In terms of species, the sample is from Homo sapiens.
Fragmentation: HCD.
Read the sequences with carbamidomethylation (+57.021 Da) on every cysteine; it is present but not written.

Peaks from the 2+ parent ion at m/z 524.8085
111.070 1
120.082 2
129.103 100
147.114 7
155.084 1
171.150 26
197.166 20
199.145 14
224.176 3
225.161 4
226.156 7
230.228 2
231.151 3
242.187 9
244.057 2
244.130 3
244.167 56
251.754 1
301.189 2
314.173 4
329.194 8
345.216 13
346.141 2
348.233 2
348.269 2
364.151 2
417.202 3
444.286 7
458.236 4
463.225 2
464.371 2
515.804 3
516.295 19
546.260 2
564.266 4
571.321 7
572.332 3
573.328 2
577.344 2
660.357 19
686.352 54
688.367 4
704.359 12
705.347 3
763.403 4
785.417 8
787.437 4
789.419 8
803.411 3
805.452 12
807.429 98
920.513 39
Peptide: KIFSEVTPK (prob. 0.99)
Explained intensity: 68%
From protein: NAD-dependent protein deacetylase sirtuin-2 (SIRT2, Q8IXJ6)
Precursor neutral mass: 1047.602 Da
Residues the ladder does not order: none
Fragment annotation:
120.08: immonium F
129.10: y(1)-H2O
147.11: y(1)
224.18: b(2)-H2O
225.16: b(2)-NH3
226.16: y(2)-H2O
242.19: b(2)
244.17: y(2)
345.22: y(3)
346.14: internal FSE-H2O
364.15: internal FSE
417.20: internal SEVT
444.29: y(4)
463.23: internal FSEV
515.80: prec-H2O^2
516.30: prec-NH3^2
573.33: y(5)
660.36: y(6)
787.44: b(7)-H2O
789.42: y(7)-H2O
805.45: b(7)
807.43: y(7)
920.51: y(8)